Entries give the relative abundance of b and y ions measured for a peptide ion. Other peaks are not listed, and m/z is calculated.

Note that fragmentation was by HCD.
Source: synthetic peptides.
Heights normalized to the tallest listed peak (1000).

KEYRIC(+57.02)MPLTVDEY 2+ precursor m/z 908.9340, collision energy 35
182.0812 (595) [y1]  258.1448 (98) [b2]  311.1237 (120) [y2]
421.2082 (41) [b3]  426.1507 (106) [y3]  491.2359 (533) [b7(2+)]
539.7623 (626) [b8(2+)]  577.3093 (230) [b4]  596.3043 (499) [b9(2+)]
646.8281 (439) [b10(2+)]  690.3933 (123) [b5]  753.8758 (324) [b12(2+)]
818.3971 (83) [b13(2+)]  836.4036 (89) [y7]  850.4240 (198) [b6]
981.4645 (1000) [b7]  1078.5172 (88) [b8]  1191.6013 (456) [b9]
1292.6489 (184) [b10]  1391.7174 (61) [b11]  1506.7444 (47) [b12]

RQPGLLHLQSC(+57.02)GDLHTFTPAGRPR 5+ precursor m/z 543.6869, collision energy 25
175.1190 (11) [y1]  272.1717 (7) [y2]  285.1670 (28) [b2]
327.1957 (17) [y6(2+)]  377.7196 (27) [y7(2+)]  380.5405 (199) [y10(3+)]
401.7378 (221) [b7(2+)]  418.2352 (1000) [y11(3+)]  439.2412 (11) [b4]
451.2538 (145) [y8(2+)]  458.2798 (72) [b8(2+)]  501.7776 (551) [y9(2+)]
522.3091 (66) [b9(2+)]  528.9282 (14) [y14(3+)]  552.3253 (44) [b5]
557.9388 (81) [y15(3+)]  565.8251 (22) [b10(2+)]  570.3071 (98) [y10(2+)]
571.6265 (149) [b15(3+)]  600.6251 (51) [y16(3+)]  605.3091 (61) [b16(3+)]
626.8491 (14) [y11(2+)]  638.3197 (83) [y17(3+)]  653.3842 (17) [y6]
665.4093 (111) [b6]  684.0060 (34) [y18(3+)]  688.0144 (18) [b18(3+)]
712.8733 (18) [y13(2+)]  731.8646 (624) [b13(2+)]  788.4067 (98) [b14(2+)]
802.4683 (31) [b7]  836.4047 (39) [y15(2+)]  915.5523 (13) [b8]
1043.6108 (8) [b9]

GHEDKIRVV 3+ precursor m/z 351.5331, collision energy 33
118.0863 (73) [y1]  195.0876 (923) [b2]  217.1547 (50) [y2]
243.6736 (12) [y4(2+)]  307.7210 (38) [y5(2+)]  324.1302 (259) [b3]
365.2345 (25) [y6(2+)]  373.2558 (806) [y3]  418.7223 (65) [b7(2+)]
429.7558 (11) [y7(2+)]  439.1572 (216) [b4]  486.3398 (1000) [y4]
498.2853 (34) [y8(2+)]  567.2521 (32) [b5]  614.4348 (93) [y5]
680.3362 (10) [b6]  729.4617 (50) [y6]  858.5043 (31) [y7]

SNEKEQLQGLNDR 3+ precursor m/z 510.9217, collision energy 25
175.1190 (43) [y1]  202.0822 (158) [b2]  230.1135 (1) [b4(2+)]
259.1401 (16) [y4(2+)]  287.6508 (22) [y5(2+)]  290.1459 (25) [y2]
294.6348 (5) [b5(2+)]  331.1248 (41) [b3]  351.6801 (84) [y6(2+)]
358.6641 (89) [b6(2+)]  404.1888 (179) [y3]  408.2221 (46) [y7(2+)]
415.2061 (123) [b7(2+)]  459.2198 (10) [b4]  472.2514 (3) [y8(2+)]
479.2354 (76) [b8(2+)]  507.7462 (34) [b9(2+)]  517.2729 (102) [y4]
536.7727 (4) [y9(2+)]  564.2882 (4) [b10(2+)]  574.2944 (1000) [y5]
588.2624 (33) [b5]  600.8202 (119) [y10(2+)]  665.3415 (262) [y11(2+)]
702.3529 (322) [y6]  716.3210 (264) [b6]  722.3630 (48) [y12(2+)]
815.4370 (28) [y7]  829.4050 (125) [b7]  943.4955 (5) [y8]
957.4636 (7) [b8]  1014.4850 (13) [b9]  1072.5382 (7) [y9]

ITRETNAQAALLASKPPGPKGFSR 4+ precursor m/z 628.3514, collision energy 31
175.1190 (166) [y1]  186.1237 (41) [b3(2+)]  215.1390 (154) [b2]
393.7089 (75) [b7(2+)]  409.2194 (43) [y3]  410.2314 (151) [y12(3+)]
423.2350 (82) [y8(2+)]  447.9261 (131) [y13(3+)]  457.7382 (386) [b8(2+)]
466.2408 (52) [y4]  471.7614 (831) [y9(2+)]  485.6208 (95) [y14(3+)]
493.2567 (500) [b9(2+)]  528.7753 (492) [b10(2+)]  535.8089 (129) [y10(2+)]
579.3250 (434) [y11(2+)]  585.3173 (176) [b11(2+)]  601.3304 (93) [b5]
614.8435 (1000) [y12(2+)]  671.3855 (834) [y13(2+)]  727.9276 (411) [y14(2+)]
763.4461 (255) [y15(2+)]  786.4105 (265) [b7]  798.9647 (170) [y16(2+)]
845.4628 (110) [y8]  914.4690 (150) [b8]  942.5156 (530) [y9]
985.5061 (114) [b9]  1056.5432 (282) [b10]  1169.6273 (118) [b11]

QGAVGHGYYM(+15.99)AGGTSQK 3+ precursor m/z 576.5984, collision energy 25
147.1128 (15) [y1]  186.0873 (39) [b2]  257.1244 (23) [b3]
275.1714 (8) [y2]  324.6692 (10) [y7(2+)]  356.1928 (4) [b4]
362.2034 (8) [y3]  385.6826 (6) [b8(2+)]  398.1869 (29) [y8(2+)]
463.2511 (7) [y4]  467.2143 (10) [b9(2+)]  479.7186 (34) [y9(2+)]
520.2725 (37) [y5]  540.7320 (24) [b10(2+)]  577.2940 (1000) [y6]
589.7610 (4) [y11(2+)]  648.3311 (149) [y7]  658.2904 (11) [y12(2+)]
686.8011 (42) [y13(2+)]  736.3354 (42) [y14(2+)]  770.3580 (8) [b8]
771.8539 (71) [y15(2+)]  795.3665 (34) [y8]  800.3646 (29) [y16(2+)]
933.4213 (7) [b9]  958.4299 (11) [y9]  1080.4568 (3) [b10]
1178.5146 (6) [y11]

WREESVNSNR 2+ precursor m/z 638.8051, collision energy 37
175.1190 (741) [y1]  289.1619 (89) [y2]  343.1877 (277) [b2]
376.1939 (96) [y3]  472.2303 (94) [b3]  490.2368 (199) [y4]
545.7654 (192) [y9(2+)]  589.3052 (167) [y5]  601.2729 (261) [b4]
676.3373 (565) [y6]  688.3049 (265) [b5]  787.3734 (375) [b6]
805.3799 (378) [y7]  901.4163 (393) [b7]  934.4225 (1000) [y8]
988.4483 (140) [b8]  1102.4912 (309) [b9]

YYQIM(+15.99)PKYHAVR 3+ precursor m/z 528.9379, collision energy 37
175.1190 (224) [y1]  274.1874 (48) [y2]  323.1770 (20) [y5(2+)]
327.1339 (68) [b2]  345.2245 (137) [y3]  387.2245 (57) [y6(2+)]
435.7509 (315) [y7(2+)]  455.1925 (20) [b3]  482.2834 (223) [y4]
509.2686 (162) [y8(2+)]  565.8106 (25) [y9(2+)]  629.8399 (25) [y10(2+)]
645.3467 (431) [y5]  711.3715 (27) [y11(2+)]  773.4417 (112) [y6]
870.4944 (1000) [y7]  1017.5298 (72) [y8]

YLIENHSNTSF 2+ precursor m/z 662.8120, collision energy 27
166.0863 (842) [y1]  253.1183 (1000) [y2]  277.1547 (487) [b2]
486.2327 (39) [b8(2+)]  536.7565 (69) [b9(2+)]  580.2725 (83) [b10(2+)]
692.2998 (35) [y6]  806.3428 (96) [y7]  857.4152 (50) [b7]
935.3854 (204) [y8]  971.4581 (113) [b8]  1048.4694 (579) [y9]
1161.5535 (82) [y10]

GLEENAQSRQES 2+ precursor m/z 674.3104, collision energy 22
106.0499 (11) [y1]  171.1128 (201) [b2]  235.0925 (63) [y2]
300.1554 (163) [b3]  363.1510 (110) [y3]  429.1980 (143) [b4]
493.2385 (29) [b9(2+)]  519.2521 (172) [y4]  524.7363 (131) [y9(2+)]
543.2409 (121) [b5]  557.2678 (113) [b10(2+)]  589.2576 (513) [y10(2+)]
606.2842 (565) [y5]  614.2780 (171) [b6]  621.7891 (1000) [b11(2+)]
645.7997 (27) [y11(2+)]  734.3428 (476) [y6]  742.3366 (167) [b7]
805.3799 (429) [y7]  829.3687 (79) [b8]  919.4228 (390) [y8]
985.4697 (194) [b9]  1048.4653 (289) [y9]  1113.5283 (157) [b10]
1177.5079 (123) [y10]

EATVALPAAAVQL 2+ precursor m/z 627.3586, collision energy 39
132.1019 (1000) [y1]  201.0870 (728) [b2]  260.1605 (807) [y2]
302.1347 (611) [b3]  359.2289 (95) [y3]  401.2031 (317) [b4]
472.2402 (502) [b5]  585.3243 (376) [b6]  669.3930 (272) [y7]
753.4141 (140) [b8]  824.4512 (145) [b9]

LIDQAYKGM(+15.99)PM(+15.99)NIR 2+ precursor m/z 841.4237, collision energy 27
227.1754 (622) [b2]  541.2980 (731) [b5]  646.3341 (912) [y5]
704.3614 (444) [b6]  728.3396 (1000) [y12(2+)]  793.3695 (496) [y6]
850.3910 (987) [y7]  978.4860 (533) [y8]  1036.5132 (500) [b9]
1141.5493 (558) [y9]

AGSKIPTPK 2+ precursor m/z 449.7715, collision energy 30
129.0659 (200) [b2]  147.1128 (416) [y1]  216.0979 (36) [b3]
244.1656 (1000) [y2]  342.2262 (84) [y6(2+)]  344.1928 (175) [b4]
345.2133 (79) [y3]  385.7422 (159) [y7(2+)]  414.2529 (369) [y8(2+)]
442.2660 (346) [y4]  457.2769 (446) [b5]  555.3501 (318) [y5]
655.3774 (317) [b7]  683.4450 (110) [y6]  770.4771 (116) [y7]
827.4985 (97) [y8]

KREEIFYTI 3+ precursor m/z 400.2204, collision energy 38
132.1019 (1000) [y1]  233.1496 (130) [y2]  272.1479 (56) [b4(2+)]
285.2033 (68) [b2]  328.6899 (103) [b5(2+)]  402.2242 (32) [b6(2+)]
414.2459 (68) [b3]  543.2813 (635) [y4]  543.2885 (635) [b4]
656.3654 (359) [y5]  656.3726 (359) [b5]  803.4410 (355) [b6]
966.5043 (28) [b7]